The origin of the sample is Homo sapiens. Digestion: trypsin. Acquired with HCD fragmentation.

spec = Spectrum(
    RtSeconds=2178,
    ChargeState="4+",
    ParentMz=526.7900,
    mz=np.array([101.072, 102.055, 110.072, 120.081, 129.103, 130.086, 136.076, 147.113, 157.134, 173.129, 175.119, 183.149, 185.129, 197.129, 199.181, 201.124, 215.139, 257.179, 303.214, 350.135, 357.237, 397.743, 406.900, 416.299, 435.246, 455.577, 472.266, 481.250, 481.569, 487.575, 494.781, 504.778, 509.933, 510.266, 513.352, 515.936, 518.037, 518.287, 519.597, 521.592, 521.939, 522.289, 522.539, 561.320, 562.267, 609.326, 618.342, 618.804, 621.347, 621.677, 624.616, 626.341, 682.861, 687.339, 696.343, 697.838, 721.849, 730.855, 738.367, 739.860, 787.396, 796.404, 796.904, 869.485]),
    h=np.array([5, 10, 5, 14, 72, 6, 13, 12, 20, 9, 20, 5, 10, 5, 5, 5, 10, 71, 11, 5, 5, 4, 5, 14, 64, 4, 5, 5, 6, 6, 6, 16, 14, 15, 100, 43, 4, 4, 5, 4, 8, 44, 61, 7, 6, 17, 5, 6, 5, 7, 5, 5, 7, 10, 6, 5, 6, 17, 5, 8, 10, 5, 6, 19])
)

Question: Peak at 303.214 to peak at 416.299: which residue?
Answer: Peak-to-peak difference 113.085; matches leucine or isoleucine (L/I), residue mass 113.084.

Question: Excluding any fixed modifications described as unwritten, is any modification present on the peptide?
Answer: Modifications to report: none.

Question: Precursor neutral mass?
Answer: 2103.131 Da, the result of (m/z minus 1.00728) times 4.

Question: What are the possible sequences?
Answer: EIKRETEFKDDSLPIKR
Assignment confidence: 99%

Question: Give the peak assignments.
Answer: [(175.119, "y1"), (303.214, "y2"), (416.299, "y3"), (513.352, "y4"), (257.179, "y4(2+)"), (357.237, "y6(2+)"), (472.266, "y8(2+)"), (406.900, "y10(3+)"), (621.347, "y15(3+)"), (696.343, "b11(2+)"), (739.860, "b12(2+)"), (796.404, "b13(2+)"), (687.339, "b11-H2O(2+)"), (730.855, "b12-H2O(2+)"), (787.396, "b13-H2O(2+)"), (102.055, "a1"), (215.139, "a2"), (522.289, "precursor-H2O(4+)"), (522.539, "precursor-NH3(4+)"), (173.129, "internal SL-CO"), (201.124, "internal SL"), (120.081, "Imm-F"), (621.677, "y15(3+) M+1"), (796.904, "b13(2+) M+1")]

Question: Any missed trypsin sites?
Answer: The chain stayed uncut after K3, R4, K9 and K16, which makes 4.

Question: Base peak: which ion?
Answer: Identity of m/z 513.352: y4 - the last 4 residues (PIKR), charge 1+.

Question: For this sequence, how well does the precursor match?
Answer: -0.7 ppm, based on a calculated m/z of 526.7904.